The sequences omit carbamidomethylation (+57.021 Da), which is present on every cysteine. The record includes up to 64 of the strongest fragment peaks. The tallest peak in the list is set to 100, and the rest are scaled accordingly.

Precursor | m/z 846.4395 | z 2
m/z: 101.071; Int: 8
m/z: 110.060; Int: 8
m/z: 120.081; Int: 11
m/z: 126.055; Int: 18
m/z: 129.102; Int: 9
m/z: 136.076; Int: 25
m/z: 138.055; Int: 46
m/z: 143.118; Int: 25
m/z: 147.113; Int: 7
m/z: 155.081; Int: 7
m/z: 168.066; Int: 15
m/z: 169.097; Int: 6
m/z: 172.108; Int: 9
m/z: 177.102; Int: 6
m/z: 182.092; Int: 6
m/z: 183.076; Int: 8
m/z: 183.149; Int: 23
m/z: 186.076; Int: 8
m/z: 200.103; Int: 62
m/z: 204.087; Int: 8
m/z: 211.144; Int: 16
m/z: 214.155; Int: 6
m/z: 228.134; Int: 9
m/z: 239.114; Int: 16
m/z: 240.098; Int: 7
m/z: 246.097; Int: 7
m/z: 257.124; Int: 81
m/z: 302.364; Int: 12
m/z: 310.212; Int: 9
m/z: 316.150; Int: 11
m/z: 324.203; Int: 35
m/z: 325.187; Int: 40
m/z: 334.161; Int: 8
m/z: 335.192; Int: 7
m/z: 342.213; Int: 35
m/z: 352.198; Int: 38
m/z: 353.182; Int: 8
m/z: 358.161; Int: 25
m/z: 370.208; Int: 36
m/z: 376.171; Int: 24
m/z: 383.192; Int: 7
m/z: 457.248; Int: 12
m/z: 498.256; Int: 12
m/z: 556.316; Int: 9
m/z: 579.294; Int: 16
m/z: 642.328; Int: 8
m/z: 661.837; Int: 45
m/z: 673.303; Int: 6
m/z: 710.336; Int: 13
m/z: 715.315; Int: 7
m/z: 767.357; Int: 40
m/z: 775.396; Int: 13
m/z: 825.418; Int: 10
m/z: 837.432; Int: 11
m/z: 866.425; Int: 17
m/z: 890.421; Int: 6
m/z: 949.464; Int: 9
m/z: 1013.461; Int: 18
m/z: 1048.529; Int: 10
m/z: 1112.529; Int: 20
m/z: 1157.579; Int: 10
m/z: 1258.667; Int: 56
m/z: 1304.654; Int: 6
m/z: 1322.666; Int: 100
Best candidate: QAGIPIVM[+15.9949]VGPDYSTK
Confidence: secure
Modified residues: oxidation on M8
Formula: C75H122N18O24S
Error: +2.6 ppm
Cleavages seen: 11 of 15
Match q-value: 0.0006
Residues whose order the peaks leave open: Q1-A2, P5-I6, P11-D12, S14-T15
Annotation:
101.071  a1+
129.102  y1-H2O+
136.076  Imm-Y
147.113  y1+
155.081  int. GP
172.108  a2+
182.092  b2-H2O+
183.076  b2-NH3+
183.149  int. IP-CO
200.103  b2+
211.144  int. IP
239.114  b3-H2O+
240.098  b3-NH3+
257.124  b3+
310.212  int. PIV
335.192  y3+
342.213  a4+
352.198  b4-H2O+
353.182  b4-NH3+
370.208  b4+
457.248  int. PIVM[+15.9949]
498.256  y4+
556.316  int. PIVM[+15.9949]V
661.837  y12++
710.336  y6+
767.357  y7+
837.432  p-H2O++
866.425  y8+
949.464  y9-CH4SO+
1013.461  y9+
1048.529  y10-CH4SO+
1112.529  y10+
1258.667  y12-CH4SO+
1304.654  y12-H2O+
1322.666  y12+

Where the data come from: Organism: Legionella pneumophila. Protein digestion was performed with trypsin. Which instrument and fragmentation? Q Exactive and HCD.